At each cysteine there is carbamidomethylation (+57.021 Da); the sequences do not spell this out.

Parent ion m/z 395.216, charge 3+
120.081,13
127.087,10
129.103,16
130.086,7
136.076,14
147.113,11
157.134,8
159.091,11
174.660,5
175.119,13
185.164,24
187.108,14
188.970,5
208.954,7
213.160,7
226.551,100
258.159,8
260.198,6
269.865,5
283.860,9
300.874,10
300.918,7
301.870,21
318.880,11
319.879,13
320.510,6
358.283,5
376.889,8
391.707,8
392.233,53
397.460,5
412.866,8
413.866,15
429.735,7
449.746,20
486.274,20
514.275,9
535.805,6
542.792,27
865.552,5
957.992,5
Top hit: VWDIRPQNR (confidence 99%)
Modified residues: none
Molecular formula: C52H82N18O14
Theoretical neutral mass: 1182.6258 Da
Matched intensity: 29%
Observed mass: 1182.626 Da
Peak labels:
- y1, 175.119
- y6++, 392.233
- y7++, 449.746
- y8++, 542.792
- b4, 514.275
- a2, 258.159
- a4, 486.274
- immonium W, 159.091

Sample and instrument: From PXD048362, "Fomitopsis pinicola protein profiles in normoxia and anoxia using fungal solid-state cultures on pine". Species sampled: Fomitopsis pinicola. Digestion protease: trypsin. Analysis was carried out on Orbitrap Exploris 480.